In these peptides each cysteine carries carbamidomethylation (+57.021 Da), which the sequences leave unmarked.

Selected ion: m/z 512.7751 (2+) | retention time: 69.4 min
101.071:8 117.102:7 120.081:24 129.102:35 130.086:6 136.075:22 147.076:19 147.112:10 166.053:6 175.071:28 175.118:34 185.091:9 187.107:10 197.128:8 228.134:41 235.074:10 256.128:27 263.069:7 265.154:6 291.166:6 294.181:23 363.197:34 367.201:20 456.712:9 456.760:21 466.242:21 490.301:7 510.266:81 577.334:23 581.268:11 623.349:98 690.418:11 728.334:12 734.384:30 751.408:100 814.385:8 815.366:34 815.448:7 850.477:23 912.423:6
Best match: SSVQLFSTR, near certain
Mods: none | Molecular formula: C44H73N13O15 | Calculated mass: 1023.5349 Da | Precursor error: +0.7 ppm | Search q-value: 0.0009 | From protein: Frizzled-4 (Fzd4, A0A2B4SXW0) | Position in protein: 407-415 | Taxon: Stylophora pistillata | Order not fixed by the main ion series: S7-T8
Fragment matches: 751.408 is y(6), 623.349 is y(5), 510.266 is y(4), 228.134 is int VQ, 363.197 is y(3), 175.118 is y(1), 734.384 is y(6)-17, 175.071 is b(2), 256.128 is b(3)-18, 120.081 is imm(F), 850.477 is y(7), 367.201 is y(6)-18(2+), 147.076 is a(2), 187.107 is int SV, 101.071 is imm(Q)

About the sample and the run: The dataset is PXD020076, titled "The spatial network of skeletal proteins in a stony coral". Sample organism: Stylophora pistillata. Sample conditions: material: skeleton (cleaned skeletal powder); treatment: BS3 cross-linking; extract: EDTA-soluble skeletal organic matrix. Protein cleavage by trypsin. The peptides were measured on Q Exactive HF.